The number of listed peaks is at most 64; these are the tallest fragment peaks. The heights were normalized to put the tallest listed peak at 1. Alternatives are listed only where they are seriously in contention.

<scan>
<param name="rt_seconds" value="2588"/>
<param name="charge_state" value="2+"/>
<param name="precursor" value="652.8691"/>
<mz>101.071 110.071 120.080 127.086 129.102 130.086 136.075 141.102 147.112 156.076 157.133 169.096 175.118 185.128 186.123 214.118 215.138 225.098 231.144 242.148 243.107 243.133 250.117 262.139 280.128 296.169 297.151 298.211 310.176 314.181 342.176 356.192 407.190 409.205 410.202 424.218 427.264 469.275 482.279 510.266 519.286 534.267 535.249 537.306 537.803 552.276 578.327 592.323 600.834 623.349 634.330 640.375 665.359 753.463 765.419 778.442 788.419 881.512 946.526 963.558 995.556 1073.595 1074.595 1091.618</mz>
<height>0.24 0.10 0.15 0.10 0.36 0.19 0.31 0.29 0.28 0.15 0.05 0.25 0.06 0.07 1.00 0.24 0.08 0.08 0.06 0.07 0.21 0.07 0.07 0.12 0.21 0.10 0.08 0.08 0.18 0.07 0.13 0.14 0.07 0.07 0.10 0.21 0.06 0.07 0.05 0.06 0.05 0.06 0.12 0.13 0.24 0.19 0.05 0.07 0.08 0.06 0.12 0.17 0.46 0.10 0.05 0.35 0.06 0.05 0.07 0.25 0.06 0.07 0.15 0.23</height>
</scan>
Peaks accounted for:
| m/z | ion |
|---|---|
| 147.112 | y1 +K |
| 310.176 | y2 +Y |
| 424.218 | y3 +N |
| 552.276 | y4 +Q |
| 665.359 | y5 +L |
| 778.442 | y6 +I |
| 963.558 | y7 +K[Carbamidomethyl] |
| 482.279 | y7++ |
| 1091.618 | y8 +Q |
| 214.118 | b2 +NV |
| 342.176 | b3 +Q |
| 640.375 | b5 +K[Carbamidomethyl]I |
| 753.463 | b6 +L |
| 881.512 | b7 +Q |
| 995.556 | b8 +N |
| 129.102 | y1-H2O |
| 130.086 | y1-NH3 |
| 407.190 | y3-NH3 |
| 534.267 | y4-H2O |
| 535.249 | y4-NH3 |
| 946.526 | y7-NH3 |
| 1074.595 | y8-NH3 |
| 537.803 | y8-NH3++ |
| 510.266 | b4-NH3 |
| 623.349 | b5-NH3 |
| 186.123 | a2 |
| 314.181 | a3 |
| 242.148 | internal LQ |
| 243.107 | internal QN |
| 356.192 | internal LQN |
| 427.264 | internal QK[Carbamidomethyl]I |
| 469.275 | internal ILQN |
| 101.071 | Q immonium |
| 136.075 | Y immonium |
Assignment: NVQK[Carbamidomethyl]ILQNYK
Assignment confidence: 0.90
Alternative assignments: none
Formula: C58H97N17O17 | Theoretical neutral mass: 1303.7248 Da | Share of listed intensity explained: 69%

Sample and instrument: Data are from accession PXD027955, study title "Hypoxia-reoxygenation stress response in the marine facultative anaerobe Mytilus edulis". Taxonomy: Mytilus edulis. Conditions of this sample: material: digestive gland mitochondria; extract: phosphoprotein enrichment; treatment: hypoxia-reoxygenation (10 min anoxia, 15 min reoxygenation). The peptides result from digestion with trypsin. The experiment used Q Exactive as its mass spectrometer.